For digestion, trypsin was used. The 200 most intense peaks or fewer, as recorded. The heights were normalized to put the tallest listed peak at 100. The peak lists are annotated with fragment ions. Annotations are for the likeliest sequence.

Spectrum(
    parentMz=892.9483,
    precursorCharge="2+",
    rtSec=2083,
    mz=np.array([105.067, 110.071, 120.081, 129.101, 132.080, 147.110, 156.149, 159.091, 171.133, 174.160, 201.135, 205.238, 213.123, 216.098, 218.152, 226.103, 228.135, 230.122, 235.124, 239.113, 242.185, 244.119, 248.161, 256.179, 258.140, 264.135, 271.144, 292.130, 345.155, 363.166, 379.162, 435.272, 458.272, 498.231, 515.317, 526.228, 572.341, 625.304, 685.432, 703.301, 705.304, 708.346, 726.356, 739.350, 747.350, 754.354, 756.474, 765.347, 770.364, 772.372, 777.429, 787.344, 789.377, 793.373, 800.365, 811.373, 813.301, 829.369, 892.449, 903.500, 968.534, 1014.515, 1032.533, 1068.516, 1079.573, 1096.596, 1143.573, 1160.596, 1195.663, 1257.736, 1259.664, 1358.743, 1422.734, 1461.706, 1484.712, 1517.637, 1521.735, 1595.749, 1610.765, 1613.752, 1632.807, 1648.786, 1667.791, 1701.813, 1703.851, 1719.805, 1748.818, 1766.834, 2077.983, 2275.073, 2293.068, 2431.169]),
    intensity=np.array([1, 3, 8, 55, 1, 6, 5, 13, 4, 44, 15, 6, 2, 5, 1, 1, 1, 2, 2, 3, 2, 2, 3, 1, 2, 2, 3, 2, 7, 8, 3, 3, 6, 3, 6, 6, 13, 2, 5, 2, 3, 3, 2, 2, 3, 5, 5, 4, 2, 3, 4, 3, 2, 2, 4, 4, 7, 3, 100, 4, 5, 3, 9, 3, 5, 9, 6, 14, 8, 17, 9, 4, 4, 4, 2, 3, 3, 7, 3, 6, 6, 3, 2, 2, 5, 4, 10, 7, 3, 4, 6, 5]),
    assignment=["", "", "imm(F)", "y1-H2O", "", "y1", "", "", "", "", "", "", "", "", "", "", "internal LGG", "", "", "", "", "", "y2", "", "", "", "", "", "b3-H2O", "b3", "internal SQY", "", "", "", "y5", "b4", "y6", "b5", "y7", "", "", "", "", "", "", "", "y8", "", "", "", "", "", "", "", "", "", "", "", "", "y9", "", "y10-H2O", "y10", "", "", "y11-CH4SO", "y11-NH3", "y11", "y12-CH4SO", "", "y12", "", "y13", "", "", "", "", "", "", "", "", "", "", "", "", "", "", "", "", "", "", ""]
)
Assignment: FSQYVQEM[Oxidation]ALGGPLTK (99%)
Mods: oxidation on M8; Elemental formula: C80H125N19O25S; Monoisotopic mass: 1783.8815 Da; Mass error: +0.3 ppm; Share of listed intensity explained: 32%; Backbone bonds with an ion: 11 of 15; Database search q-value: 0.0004; Measured neutral mass: 1783.882 Da; Order taken from the database: F1-Q3, G12-L14